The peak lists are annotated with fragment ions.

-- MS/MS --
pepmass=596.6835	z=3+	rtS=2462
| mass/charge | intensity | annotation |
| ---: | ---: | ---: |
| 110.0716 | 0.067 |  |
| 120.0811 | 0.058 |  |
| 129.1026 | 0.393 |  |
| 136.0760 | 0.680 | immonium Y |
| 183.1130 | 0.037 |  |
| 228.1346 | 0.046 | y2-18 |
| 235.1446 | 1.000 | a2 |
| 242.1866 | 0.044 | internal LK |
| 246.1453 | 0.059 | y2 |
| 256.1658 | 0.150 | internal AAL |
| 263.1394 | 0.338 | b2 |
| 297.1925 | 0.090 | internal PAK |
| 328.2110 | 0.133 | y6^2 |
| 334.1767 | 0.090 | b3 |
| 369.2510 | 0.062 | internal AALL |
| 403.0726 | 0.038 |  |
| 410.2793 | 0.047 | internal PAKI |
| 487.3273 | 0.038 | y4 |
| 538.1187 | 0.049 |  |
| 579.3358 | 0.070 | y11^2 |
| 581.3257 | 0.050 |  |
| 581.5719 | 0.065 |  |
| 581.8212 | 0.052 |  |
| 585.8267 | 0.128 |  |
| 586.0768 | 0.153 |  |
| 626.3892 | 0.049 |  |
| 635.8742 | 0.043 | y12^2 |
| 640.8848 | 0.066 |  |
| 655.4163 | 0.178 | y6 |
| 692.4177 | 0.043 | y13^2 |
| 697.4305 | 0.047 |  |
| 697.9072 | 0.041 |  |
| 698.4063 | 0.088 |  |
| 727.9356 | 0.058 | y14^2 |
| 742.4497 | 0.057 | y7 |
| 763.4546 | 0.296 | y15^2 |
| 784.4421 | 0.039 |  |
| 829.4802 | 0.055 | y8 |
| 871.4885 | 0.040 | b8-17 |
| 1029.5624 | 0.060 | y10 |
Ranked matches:
1) YVAALLKEASSPAKINI, very strong
Modified residues: none; Formula: C82H138N20O24; Monoisotopic mass: 1787.0193 Da; Share of listed intensity explained: 72%; Backbone bonds with an ion: 11 of 16; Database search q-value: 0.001

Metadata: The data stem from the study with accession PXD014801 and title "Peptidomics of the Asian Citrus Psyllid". The sample originates from Diaphorina citri. Protease digestion: not performed. Spectra from Orbitrap Fusion Lumos.